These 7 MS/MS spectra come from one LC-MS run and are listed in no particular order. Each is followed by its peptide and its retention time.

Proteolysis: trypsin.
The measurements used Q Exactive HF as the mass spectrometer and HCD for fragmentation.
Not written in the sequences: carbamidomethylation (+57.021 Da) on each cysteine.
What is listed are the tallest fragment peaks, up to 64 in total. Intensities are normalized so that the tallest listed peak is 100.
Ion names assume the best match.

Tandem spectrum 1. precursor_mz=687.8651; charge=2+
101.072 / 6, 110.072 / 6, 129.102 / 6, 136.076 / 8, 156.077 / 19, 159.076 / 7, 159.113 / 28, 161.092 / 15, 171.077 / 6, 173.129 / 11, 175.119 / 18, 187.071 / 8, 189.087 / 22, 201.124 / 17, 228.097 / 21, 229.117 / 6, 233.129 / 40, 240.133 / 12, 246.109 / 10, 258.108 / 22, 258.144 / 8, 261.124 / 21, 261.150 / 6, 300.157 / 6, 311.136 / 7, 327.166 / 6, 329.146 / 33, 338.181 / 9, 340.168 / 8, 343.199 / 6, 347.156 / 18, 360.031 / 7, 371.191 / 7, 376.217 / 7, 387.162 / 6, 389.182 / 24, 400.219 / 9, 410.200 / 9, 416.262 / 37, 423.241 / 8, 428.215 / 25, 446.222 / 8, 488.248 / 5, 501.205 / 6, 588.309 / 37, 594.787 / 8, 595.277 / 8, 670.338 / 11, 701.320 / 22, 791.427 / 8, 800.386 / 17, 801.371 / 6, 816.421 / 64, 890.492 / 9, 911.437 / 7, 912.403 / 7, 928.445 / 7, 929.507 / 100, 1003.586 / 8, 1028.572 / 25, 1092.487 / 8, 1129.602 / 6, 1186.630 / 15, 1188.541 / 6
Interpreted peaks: 175.119 is y1 +R, 416.262 is y4 +GIA, 588.309 is y6 +GD, 816.421 is y8 +EV, 929.507 is y9 +L, 1028.572 is y10 +V, 1186.630 is y12 +GT, 189.087 is b2 +TS, 246.109 is b3 +G, 347.156 is b4 +T, 446.222 is b5 +V, 171.077 is b2-H2O, 228.097 is b3-H2O, 329.146 is b4-H2O, 428.215 is b5-H2O, 670.338 is b7-H2O, 161.092 is a2, 159.076 is int GT, 173.129 is int TV-CO, 201.124 is int TV, 229.117 is int EV, 240.133 is int GTV-H2O, 258.144 is int GTV
First choice: TSGTVLEVGDGIAR 99%
Retention time: 33.1 min

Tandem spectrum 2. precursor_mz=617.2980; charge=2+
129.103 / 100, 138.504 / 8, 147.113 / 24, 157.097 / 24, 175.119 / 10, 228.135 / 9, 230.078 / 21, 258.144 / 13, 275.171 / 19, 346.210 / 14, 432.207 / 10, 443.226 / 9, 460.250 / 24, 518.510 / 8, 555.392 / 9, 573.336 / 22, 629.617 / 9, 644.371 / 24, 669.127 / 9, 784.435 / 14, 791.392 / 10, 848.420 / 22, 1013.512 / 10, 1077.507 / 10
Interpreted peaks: 147.113 is y1 +K, 275.171 is y2 +Q, 346.210 is y3 +A, 460.250 is y4 +N, 573.336 is y5 +I, 644.371 is y6 +A, 848.420 is y8 +GM[+15.9949], 1077.507 is y10 +ND, 157.097 is b2 +GV, 258.144 is y2-NH3, 443.226 is y4-NH3, 784.435 is y8-CH4SO, 129.103 is a2, 228.135 is int IN, 230.078 is int ND
First choice: GVNDGM[+15.9949]AINAQK 99%
Retention time: 12.0 min

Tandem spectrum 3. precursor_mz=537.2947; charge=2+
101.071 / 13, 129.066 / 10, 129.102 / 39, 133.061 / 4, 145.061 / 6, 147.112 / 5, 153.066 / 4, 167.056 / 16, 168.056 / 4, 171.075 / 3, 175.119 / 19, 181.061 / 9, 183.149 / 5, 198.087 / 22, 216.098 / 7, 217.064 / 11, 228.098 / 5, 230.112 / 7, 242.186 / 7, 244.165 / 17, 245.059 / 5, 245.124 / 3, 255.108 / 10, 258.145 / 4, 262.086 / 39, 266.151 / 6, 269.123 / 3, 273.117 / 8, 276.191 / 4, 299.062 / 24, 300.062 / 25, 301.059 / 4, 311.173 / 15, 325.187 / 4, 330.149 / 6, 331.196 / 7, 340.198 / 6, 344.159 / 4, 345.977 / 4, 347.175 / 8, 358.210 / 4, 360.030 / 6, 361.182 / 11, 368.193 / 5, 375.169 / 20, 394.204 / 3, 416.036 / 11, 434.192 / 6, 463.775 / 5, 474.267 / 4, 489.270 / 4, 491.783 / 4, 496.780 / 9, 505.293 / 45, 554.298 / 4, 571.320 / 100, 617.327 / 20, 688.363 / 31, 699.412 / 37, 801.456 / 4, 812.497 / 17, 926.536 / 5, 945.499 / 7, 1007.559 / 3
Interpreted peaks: 175.119 is y1 +R, 361.182 is y3 +GE, 474.267 is y4 +I, 571.320 is y5 +P, 699.412 is y6 +K, 812.497 is y7 +I, 926.536 is y8 +N, 463.775 is y8^2, 262.086 is b2 +M[+15.9949]N, 375.169 is b3 +I, 344.159 is y3-NH3, 554.298 is y5-NH3, 198.087 is b2-CH4SO, 245.059 is b2-NH3, 311.173 is b3-CH4SO, 347.175 is a3, 505.293 is prec-CH4SO^2
First choice: M[+15.9949]NIKPIGER 99%
Retention time: 12.4 min

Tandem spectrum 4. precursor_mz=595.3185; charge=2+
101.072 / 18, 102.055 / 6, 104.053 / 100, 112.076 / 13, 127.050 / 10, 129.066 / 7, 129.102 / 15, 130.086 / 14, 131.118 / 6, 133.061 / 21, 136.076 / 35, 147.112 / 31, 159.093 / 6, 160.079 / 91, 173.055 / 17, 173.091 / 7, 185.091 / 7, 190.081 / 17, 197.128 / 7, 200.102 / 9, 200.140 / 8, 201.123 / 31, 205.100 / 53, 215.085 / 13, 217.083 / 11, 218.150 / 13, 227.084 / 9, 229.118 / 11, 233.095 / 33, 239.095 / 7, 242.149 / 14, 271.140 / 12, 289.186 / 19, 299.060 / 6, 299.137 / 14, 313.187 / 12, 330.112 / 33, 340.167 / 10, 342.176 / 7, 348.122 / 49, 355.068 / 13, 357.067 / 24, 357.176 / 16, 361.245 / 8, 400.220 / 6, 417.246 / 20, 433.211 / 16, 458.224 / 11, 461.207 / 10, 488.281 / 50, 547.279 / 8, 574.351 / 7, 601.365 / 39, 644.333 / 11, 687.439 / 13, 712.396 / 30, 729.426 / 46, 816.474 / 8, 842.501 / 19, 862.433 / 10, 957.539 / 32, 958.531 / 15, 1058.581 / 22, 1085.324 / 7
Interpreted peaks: 147.112 is y1 +K, 218.150 is y2 +A, 289.186 is y3 +A, 417.246 is y4 +Q, 488.281 is y5 +A, 601.365 is y6 +I, 729.426 is y7 +Q, 842.501 is y8 +I, 957.539 is y9 +D, 1058.581 is y10 +T, 233.095 is b2 +MT, 348.122 is b3 +D, 461.207 is b4 +I, 129.102 is y1-H2O, 130.086 is y1-NH3, 200.140 is y2-H2O, 201.123 is y2-NH3, 400.220 is y4-NH3, 712.396 is y7-NH3, 215.085 is b2-H2O, 330.112 is b3-H2O, 205.100 is a2, 433.211 is a4, 200.102 is int AQ, 217.083 is int TD, 229.118 is int DI, 242.149 is int IQ, 271.140 is int AQA, 313.187 is int QIA, 342.176 is int AQAA, 357.176 is int DIQ, 458.224 is int TDIQ, 101.072 is Q immonium, 104.053 is M immonium
First choice: MTDIQIAQAAK 99%
Retention time: 26.9 min

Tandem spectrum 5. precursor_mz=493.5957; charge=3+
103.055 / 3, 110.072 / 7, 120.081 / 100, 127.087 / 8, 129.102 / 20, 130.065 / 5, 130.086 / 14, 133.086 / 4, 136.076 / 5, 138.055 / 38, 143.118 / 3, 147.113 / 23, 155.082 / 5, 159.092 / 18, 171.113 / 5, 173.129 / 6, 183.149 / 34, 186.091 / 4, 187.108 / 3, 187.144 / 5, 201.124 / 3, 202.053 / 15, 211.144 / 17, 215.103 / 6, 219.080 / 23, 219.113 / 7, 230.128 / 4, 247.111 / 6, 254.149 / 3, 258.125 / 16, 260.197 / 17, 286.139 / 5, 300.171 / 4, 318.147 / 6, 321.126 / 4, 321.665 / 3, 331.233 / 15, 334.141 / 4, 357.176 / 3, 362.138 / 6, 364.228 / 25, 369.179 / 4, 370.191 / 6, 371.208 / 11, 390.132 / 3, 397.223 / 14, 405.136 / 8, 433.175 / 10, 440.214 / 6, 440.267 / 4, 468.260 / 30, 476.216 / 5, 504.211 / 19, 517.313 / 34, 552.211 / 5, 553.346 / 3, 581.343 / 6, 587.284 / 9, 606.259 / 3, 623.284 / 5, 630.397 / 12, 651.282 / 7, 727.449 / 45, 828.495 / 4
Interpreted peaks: 147.113 is y1 +K, 260.197 is y2 +L, 331.233 is y3 +A, 517.313 is y4 +W, 630.397 is y5 +I, 727.449 is y6 +P, 364.228 is y6^2, 828.495 is y7 +T, 219.080 is b2 +AM[+15.9949], 318.147 is b3 +V, 433.175 is b4 +D, 504.211 is b5 +A, 651.282 is b6 +F, 129.102 is y1-H2O, 130.086 is y1-NH3, 155.082 is b2-CH4SO, 254.149 is b3-CH4SO, 369.179 is b4-CH4SO, 440.214 is b5-CH4SO, 587.284 is b6-CH4SO, 476.216 is a5, 623.284 is a6, 183.149 is int PI-CO, 187.108 is int VD-CO, 211.144 is int PI, 215.103 is int VD, 219.113 is int AF, 230.128 is int WA-CO, 247.111 is int M[+15.9949]V, 258.125 is int WA, 286.139 is int VDA, 300.171 is int IW, 334.141 is int DAF, 362.138 is int M[+15.9949]VD, 371.208 is int IWA, 397.223 is int PIW, 468.260 is int PIWA, 581.343 is int PIWAL, 120.081 is F immonium, 159.092 is W immonium
First choice: AM[+15.9949]VDAFTPIWALK 99%
Retention time: 51.8 min

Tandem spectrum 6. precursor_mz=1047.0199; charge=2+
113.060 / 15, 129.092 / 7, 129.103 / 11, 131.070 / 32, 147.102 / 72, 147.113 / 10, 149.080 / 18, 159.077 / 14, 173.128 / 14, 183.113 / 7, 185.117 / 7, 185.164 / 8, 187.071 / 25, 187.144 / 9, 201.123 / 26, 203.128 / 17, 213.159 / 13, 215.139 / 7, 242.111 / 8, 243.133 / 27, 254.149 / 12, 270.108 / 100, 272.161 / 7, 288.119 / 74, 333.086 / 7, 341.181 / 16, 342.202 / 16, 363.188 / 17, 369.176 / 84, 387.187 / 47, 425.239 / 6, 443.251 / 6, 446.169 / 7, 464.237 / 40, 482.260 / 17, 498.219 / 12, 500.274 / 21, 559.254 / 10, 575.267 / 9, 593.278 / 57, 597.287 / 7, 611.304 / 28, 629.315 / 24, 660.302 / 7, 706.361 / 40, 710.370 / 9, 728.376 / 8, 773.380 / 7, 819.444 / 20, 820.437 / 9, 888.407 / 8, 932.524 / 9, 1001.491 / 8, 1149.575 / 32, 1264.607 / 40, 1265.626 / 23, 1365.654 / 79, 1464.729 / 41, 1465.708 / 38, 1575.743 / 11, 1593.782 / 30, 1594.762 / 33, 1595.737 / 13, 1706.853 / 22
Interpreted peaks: 147.113 is y1 +K, 363.188 is y3 +SE, 464.237 is y4 +T, 593.278 is y5 +E, 706.361 is y6 +I, 819.444 is y7 +L, 932.524 is y8 +L, 1149.575 is y10 +GC, 1264.607 is y11 +D, 1365.654 is y12 +T, 1464.729 is y13 +V, 1593.782 is y14 +E, 1706.853 is y15 +L, 187.071 is b2 +DA, 288.119 is b3 +T, 387.187 is b4 +V, 500.274 is b5 +L, 629.315 is b6 +E, 728.376 is b7 +V, 1001.491 is b10 +TDG, 129.103 is y1-H2O, 575.267 is y5-H2O, 1575.743 is y14-H2O, 270.108 is b3-H2O, 369.176 is b4-H2O, 482.260 is b5-H2O, 611.304 is b6-H2O, 710.370 is b7-H2O, 159.077 is a2, 173.128 is int TV-CO, 183.113 is int TV-H2O, 185.164 is int VL-CO, 201.123 is int TV, 213.159 is int VL, 215.139 is int LE-CO, 243.133 is int LE, 254.149 is int ATV-H2O, 272.161 is int ATV, 333.086 is int DGC, 342.202 is int VLE, 443.251 is int TVLE, 446.169 is int DGCL
First choice: DATVLEVTDGCLLIETSEK 99%
Retention time: 50.5 min

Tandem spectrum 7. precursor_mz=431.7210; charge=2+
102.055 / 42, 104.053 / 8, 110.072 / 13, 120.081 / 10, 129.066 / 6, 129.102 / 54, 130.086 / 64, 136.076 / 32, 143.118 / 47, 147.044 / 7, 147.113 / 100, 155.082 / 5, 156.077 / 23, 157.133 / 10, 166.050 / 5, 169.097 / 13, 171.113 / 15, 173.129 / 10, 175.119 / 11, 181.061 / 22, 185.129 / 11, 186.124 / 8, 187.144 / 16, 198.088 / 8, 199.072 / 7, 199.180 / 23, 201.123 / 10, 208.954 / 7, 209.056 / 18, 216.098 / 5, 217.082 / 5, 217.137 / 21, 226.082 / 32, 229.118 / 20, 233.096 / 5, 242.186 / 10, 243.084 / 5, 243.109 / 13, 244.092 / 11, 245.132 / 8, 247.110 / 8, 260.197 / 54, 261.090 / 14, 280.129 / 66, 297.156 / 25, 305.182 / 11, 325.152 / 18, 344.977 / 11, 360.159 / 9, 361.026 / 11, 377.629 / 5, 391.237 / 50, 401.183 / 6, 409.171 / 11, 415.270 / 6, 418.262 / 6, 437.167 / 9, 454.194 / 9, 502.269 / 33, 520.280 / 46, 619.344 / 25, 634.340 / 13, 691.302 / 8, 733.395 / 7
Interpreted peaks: 147.113 is y1 +K, 260.197 is y2 +L, 391.237 is y3 +M, 520.280 is y4 +E, 619.344 is y5 +V, 733.395 is y6 +N, 244.092 is b2 +EN, 129.102 is y1-H2O, 130.086 is y1-NH3, 242.186 is y2-H2O, 502.269 is y4-H2O, 226.082 is b2-H2O, 325.152 is b3-H2O, 454.194 is b4-H2O, 102.055 is a1, 216.098 is a2, 201.123 is int VE-CO, 217.137 is int ML-CO, 229.118 is int VE, 233.096 is int EM-CO, 245.132 is int ML, 261.090 is int EM, 360.159 is int VEM, 104.053 is M immonium
First choice: ENVEMLK 99%
Retention time: 20.6 min